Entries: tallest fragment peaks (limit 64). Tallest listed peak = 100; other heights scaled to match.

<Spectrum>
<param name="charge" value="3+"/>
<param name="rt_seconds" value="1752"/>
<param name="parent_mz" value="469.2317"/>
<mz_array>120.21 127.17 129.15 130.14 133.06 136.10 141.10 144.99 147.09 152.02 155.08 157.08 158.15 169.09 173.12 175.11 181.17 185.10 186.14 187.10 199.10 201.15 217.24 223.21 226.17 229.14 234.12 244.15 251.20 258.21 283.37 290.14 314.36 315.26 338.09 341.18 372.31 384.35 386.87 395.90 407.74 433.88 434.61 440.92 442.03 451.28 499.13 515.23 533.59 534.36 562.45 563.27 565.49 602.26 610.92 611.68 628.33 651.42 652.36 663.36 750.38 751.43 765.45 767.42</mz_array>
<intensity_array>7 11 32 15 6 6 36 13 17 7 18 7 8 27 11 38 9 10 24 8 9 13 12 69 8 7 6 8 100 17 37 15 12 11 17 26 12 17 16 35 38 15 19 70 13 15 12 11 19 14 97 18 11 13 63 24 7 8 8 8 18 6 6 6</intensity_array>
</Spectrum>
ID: ANPGADISDAYRR (prob. 0.99)
Chemical formula: C58H92N20O21
Explained intensity: 36%
Backbone bonds with an ion: 6 of 12
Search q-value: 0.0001
Protein: Dephospho-CoA kinase (coaE, A4ZHS9)
Residues: 351-363
Taxon: Mycolicibacterium smegmatis
Observed mass: 1404.673 Da
Residues the ladder does not order: A1-N2, G4-D6, S8-D9, A10-R12
Peaks accounted for:
ion	m/z
y10 2+	562.45
y7 2+	440.92
y11 2+	610.92
y11 3+	407.74
y1	175.11
b3 or y4 2+	283.37
b2-NH3	169.09
b2	186.14
y6 2+	384.35
y4	565.49
y5-NH3	663.36
a2 or y1-NH3	158.15
y1-H2O	157.08
Y immonium	136.10
y6	767.42

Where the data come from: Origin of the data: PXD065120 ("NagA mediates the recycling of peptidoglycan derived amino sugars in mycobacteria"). Organism(s): Mycolicibacterium smegmatis. Sample details: material: whole cells; medium: Middlebrook 7H9; time: mid-exponential phase (OD600 0.8); genotype: wild type. The peptides come from proteins digested with trypsin. Data were collected on Orbitrap Fusion. Expect fragment mass errors of up to 0.5 m/z.